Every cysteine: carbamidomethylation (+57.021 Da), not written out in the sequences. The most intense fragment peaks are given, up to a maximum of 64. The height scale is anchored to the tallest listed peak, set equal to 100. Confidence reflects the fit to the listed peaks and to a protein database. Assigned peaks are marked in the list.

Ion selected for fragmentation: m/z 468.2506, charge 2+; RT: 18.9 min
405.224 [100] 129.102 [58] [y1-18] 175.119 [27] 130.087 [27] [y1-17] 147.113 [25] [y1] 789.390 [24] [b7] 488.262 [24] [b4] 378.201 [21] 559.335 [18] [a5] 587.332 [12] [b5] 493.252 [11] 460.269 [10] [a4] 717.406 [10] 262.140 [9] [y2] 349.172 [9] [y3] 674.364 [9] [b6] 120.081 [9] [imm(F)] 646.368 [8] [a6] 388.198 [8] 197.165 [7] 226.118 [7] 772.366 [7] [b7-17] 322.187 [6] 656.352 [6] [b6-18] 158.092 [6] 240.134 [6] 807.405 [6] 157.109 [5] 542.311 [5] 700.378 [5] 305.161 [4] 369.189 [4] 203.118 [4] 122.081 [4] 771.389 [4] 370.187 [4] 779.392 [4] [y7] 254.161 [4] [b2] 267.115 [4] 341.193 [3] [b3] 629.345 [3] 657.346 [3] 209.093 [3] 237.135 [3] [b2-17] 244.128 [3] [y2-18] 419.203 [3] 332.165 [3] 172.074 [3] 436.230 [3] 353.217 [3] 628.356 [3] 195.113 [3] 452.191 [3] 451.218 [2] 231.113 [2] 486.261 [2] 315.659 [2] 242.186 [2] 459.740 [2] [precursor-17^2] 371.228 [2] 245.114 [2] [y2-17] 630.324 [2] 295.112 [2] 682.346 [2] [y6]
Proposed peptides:
1. RPSFVSDK: confident, 99%
Mods: none | Elemental formula: C41H66N12O13 | Theoretical neutral mass: 934.4872 Da | Precursor mass error: -0.6 ppm | Matched intensity: 48% | Cleavages seen: 7 of 7 | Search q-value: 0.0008 | Measured neutral mass: 934.487 Da

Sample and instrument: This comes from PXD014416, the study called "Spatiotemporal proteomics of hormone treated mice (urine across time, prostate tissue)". The biological source of the sample is Mus musculus. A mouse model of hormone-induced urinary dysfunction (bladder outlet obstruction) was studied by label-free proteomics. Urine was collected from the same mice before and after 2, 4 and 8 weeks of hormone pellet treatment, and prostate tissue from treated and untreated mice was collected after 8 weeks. Recorded for this sample: material: urine; treatment: untreated (before hormone pellet); time: 0 weeks. Enzymatic digestion was performed using trypsin. Acquired on Q Exactive with HCD.